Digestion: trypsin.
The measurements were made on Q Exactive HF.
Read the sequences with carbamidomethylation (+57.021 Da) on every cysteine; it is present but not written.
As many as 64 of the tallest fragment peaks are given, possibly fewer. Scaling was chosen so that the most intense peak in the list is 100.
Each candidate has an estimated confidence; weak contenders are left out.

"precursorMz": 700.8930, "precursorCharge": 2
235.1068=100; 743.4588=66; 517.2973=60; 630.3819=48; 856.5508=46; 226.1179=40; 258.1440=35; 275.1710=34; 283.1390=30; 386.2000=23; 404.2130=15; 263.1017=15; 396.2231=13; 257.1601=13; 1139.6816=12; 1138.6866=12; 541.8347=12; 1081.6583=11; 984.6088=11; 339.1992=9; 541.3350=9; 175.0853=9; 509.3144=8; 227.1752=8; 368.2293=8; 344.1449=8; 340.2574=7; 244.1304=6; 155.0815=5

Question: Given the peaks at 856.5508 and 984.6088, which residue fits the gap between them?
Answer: A residue mass of 128.0586, that of glutamine (Q), matches the observed gap of 128.0580.

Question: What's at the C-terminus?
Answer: The residue is lysine (K).

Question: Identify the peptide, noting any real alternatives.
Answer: DFGPQLLILEQK, near certain

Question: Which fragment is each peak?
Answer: a2 (235.11), y6 (743.46), y4 (517.30), y5 (630.38), y7 (856.55), int. PQ (226.12), y2-NH3 (258.14), y2 (275.17), int. GPQ (283.14), y3-H2O (386.20), y3 (404.21), b2 (263.10), int. GPQL (396.22), y2-H2O (257.16), y10+i (1139.68), y10 (1138.69), y9^2+i (541.83), y9 (1081.66), y8 (984.61), y9^2 (541.34), int. LL (227.18), int. LLI (340.26), int. GP (155.08)